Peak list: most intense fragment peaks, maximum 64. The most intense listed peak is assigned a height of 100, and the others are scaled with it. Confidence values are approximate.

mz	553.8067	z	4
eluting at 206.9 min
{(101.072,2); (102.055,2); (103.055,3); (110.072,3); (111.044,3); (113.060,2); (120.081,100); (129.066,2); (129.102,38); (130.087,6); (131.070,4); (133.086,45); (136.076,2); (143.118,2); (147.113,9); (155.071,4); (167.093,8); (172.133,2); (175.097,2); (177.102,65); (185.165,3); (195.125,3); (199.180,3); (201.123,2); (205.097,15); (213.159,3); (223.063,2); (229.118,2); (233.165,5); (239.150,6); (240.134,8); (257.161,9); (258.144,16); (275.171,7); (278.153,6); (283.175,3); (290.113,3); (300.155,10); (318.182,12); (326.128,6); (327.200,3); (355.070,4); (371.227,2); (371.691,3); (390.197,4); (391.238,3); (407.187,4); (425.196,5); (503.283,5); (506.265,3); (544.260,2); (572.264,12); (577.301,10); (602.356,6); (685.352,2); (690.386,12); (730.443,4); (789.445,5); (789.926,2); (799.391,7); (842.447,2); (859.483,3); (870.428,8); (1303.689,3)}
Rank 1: GFGFILFKDAASVEKVLDQK
How sure: probable
Could also be: none in contention
Molecular formula: C104H162N24O29
Calculated mass: 2211.1940 Da
Mass error: +1.7 ppm
Share of listed intensity explained: 58%
Bond coverage: 8 of 19
From protein: Heterogeneous nuclear ribonucleoprotein A/B (HNRNPAB, Q99729)
Protein's organism: Homo sapiens
Neutral mass: 2211.198 Da
Order not shown by the fragments: G1-F2, G3-V13
Matched peaks:
101.07: immonium Q
102.06: immonium E
120.08: immonium F
129.10: y1-H2O
130.09: y1-NH3
147.11: y1
177.10: a2
185.17: int(VL-CO)
201.12: int(VE-CO)
205.10: b2
213.16: int(VL)
229.12: int(VE)
257.16: y2-H2O
258.14: y2-NH3
275.17: y2
318.18: int(GFI)
390.20: y3
503.28: y4
602.36: y5
730.44: y6
859.48: y7

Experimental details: The biological source of the sample is Homo sapiens. Recorded for this sample: material: peripheral blood mononuclear cells; treatment: inflammatory stimulation; extract: nuclear proteins; method: Q Exactive LC-MS/MS. The enzyme used for digestion was trypsin. Which fragmentation method? HCD.